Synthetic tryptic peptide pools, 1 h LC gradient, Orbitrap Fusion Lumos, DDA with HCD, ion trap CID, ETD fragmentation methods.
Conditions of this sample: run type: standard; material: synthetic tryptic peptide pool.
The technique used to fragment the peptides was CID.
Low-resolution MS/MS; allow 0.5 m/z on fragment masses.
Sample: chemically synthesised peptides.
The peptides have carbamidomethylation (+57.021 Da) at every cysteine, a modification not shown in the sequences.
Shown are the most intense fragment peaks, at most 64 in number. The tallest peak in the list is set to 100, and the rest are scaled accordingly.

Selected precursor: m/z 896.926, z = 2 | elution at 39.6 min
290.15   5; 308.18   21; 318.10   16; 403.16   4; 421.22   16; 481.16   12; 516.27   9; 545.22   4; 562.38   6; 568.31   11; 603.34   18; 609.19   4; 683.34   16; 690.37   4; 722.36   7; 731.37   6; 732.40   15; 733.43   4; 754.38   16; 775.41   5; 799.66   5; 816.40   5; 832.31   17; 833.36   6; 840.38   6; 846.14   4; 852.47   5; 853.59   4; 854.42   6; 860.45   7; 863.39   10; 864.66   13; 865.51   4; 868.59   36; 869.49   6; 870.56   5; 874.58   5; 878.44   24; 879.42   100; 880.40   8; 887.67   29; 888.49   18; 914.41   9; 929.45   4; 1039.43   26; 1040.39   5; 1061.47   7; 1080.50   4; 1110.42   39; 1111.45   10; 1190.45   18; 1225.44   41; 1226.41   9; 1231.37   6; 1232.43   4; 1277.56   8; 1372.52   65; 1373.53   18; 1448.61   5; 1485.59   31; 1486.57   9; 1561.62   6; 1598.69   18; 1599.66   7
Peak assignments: b3-H2O 290.15, b3 308.18, b4-H2O 403.16, b4 421.22, y5 516.27, b5 568.31, y6 603.34, b6 683.34, y7 732.40, y7 M+1 733.43, b7 754.38, y15²⁺ 868.59, y8 879.42, y8 M+1 880.40, precursor-H2O²⁺ 887.67, b8 914.41, y9 1039.43, y9 M+1 1040.39, b9 1061.47, y10 1110.42, y10 M+1 1111.45, b10 1190.45, y11 1225.44, y11 M+1 1226.41, b11 1277.56, y12 1372.52, y12 M+1 1373.53, b13 1448.61, y13 1485.59, y13 M+1 1486.57, b14 1561.62, y14 1598.69, y14 M+1 1599.66
Likeliest peptide: GHLIFDACFESGNLGR [0.99]
Molecular formula: C78H117N23O24S | Share of listed intensity explained: 73% | Bond coverage: 13 of 15 | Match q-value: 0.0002 | Order taken from the database: G12-N13, G15-R16